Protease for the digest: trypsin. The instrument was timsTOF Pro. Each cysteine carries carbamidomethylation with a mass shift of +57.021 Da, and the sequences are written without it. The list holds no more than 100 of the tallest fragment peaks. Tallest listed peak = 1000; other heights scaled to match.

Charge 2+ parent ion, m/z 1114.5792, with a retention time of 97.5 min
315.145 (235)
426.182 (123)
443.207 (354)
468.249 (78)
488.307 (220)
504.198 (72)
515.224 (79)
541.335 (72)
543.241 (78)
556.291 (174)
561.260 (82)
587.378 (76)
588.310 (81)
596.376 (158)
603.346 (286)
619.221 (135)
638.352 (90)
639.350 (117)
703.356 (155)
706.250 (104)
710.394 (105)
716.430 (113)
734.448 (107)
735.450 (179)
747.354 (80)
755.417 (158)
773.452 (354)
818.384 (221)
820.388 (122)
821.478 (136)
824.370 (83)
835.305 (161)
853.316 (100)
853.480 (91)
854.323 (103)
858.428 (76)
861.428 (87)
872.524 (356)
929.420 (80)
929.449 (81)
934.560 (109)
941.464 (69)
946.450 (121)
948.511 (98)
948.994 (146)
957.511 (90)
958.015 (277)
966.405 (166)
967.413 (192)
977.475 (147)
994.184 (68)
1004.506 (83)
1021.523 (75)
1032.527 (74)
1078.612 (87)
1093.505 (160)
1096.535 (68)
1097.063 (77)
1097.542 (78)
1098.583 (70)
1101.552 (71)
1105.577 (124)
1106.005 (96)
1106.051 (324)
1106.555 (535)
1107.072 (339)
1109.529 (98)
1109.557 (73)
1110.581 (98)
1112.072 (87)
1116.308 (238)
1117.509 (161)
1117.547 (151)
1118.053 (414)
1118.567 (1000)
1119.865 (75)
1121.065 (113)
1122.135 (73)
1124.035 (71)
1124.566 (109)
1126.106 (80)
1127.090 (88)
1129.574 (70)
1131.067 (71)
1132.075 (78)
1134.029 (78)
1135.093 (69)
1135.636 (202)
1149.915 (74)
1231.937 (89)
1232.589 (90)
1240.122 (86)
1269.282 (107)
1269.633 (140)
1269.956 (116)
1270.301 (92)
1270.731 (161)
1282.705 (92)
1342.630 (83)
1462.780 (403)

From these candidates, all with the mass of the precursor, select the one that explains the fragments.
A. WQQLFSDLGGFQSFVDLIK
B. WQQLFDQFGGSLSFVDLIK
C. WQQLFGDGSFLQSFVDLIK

The answer is B.

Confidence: confident, 99%
What each peak is: 315.145 b2, 426.182 b3-17, 443.207 b3, 488.307 y4, 556.291 b4, 587.378 y5, 703.356 b5, 716.430 y6-18, 734.448 y6, 818.384 b6, 821.478 y7, 929.420 b7-17, 934.560 y8, 946.450 b7, 948.511 y17-18^2, 948.994 y17-17^2, 957.511 y17^2, 1021.523 y18^2, 1078.612 y10, 1093.505 b8, 1105.577 precursor-18^2, 1106.051 precursor-17^2, 1106.555 precursor-17^2 M+1, 1135.636 y11, 1282.705 y12